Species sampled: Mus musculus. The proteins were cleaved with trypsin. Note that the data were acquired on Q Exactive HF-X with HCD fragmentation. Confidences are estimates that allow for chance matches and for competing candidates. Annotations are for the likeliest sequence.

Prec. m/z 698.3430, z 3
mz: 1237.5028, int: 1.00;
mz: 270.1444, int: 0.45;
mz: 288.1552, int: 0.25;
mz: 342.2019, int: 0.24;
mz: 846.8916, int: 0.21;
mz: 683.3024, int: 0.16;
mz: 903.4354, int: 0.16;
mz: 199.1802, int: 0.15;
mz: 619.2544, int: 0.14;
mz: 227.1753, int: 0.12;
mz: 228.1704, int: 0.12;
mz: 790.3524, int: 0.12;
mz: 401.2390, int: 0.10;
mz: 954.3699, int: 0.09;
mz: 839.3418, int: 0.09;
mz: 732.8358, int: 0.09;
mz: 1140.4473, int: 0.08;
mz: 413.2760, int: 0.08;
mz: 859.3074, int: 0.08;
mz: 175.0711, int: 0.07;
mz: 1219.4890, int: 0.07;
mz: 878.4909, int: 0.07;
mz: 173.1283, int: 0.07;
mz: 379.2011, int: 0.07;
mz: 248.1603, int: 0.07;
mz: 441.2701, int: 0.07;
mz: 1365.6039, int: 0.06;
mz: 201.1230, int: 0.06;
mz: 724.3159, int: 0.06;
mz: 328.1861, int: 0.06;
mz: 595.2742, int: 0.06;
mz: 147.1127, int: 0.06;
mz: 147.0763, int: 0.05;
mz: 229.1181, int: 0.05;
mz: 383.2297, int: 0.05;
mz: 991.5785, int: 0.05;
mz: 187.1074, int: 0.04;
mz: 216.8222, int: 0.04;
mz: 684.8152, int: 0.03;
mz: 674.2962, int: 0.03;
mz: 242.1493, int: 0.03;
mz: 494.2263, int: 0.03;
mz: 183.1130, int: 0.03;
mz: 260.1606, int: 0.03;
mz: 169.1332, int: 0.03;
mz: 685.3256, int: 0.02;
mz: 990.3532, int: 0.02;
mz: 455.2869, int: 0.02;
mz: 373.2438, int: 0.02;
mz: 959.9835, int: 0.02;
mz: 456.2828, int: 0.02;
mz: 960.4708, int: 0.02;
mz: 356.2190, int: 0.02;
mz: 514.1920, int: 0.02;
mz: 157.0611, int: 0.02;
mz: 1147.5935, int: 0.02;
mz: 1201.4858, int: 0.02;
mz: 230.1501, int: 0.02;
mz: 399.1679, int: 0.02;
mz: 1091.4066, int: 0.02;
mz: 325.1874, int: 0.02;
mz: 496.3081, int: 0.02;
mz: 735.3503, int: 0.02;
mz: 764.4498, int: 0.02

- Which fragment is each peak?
  y1+ +K (147.1127); y2+ +T (248.1603); y3+ +M (379.2011); y4+ +D (494.2263); y5+ +T (595.2742); y6+ +E (724.3159); y7+ +D (839.3418); y8+ +D (954.3699); y9+ +W (1140.4473); y10+ +P (1237.5028); y10++ (619.2544); y11+ +K (1365.6039); y11++ (683.3024); y12++ +V (732.8358); y13++ +D (790.3524); y14++ +L (846.8916); y15++ +L (903.4354); y16++ +I (959.9835); b2+ +SS (175.0711); b3+ +I (288.1552); b4+ +L (401.2390); y2-H2O+ (230.1501); y10-H2O+ (1219.4890); y11-H2O++ (674.2962); b2-H2O+ (157.0611); b3-H2O+ (270.1444); b4-H2O+ (383.2297); b5-H2O+ (496.3081); a2+ (147.0763); a3+ (260.1606); a4+ (373.2438); int SI-CO (173.1283); int SI-H2O (183.1130); int IL-CO (199.1802); int SI (201.1230); int IL (227.1753); int VK (228.1704); int LD (229.1181); int LDV (328.1861); int LLD (342.2019); int PWD (399.1679); int LLDV (441.2701); int ILLD (455.2869); int LDVK (456.2828); int PWDD (514.1920)

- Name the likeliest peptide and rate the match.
  SSILLDVKPWDDETDMTK
Confidence: very strong
Lower-ranked matches: none close

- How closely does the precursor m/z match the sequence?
  The expected m/z is 698.3418, making the error +1.8 ppm.

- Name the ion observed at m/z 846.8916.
  The ion at m/z 846.8916 is y14++, corresponding to the last 14 residues (LDVKPWDDETDMTK), charge 2+.

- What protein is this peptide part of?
  Elongation factor 1-beta (Eef1b, O70251), residues 140 to 157 (not unique: other genes encoding it, 1).

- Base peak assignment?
  Assignment for m/z 1237.5028: y10+, i.e. the last 10 residues (PWDDETDMTK), charge 1+.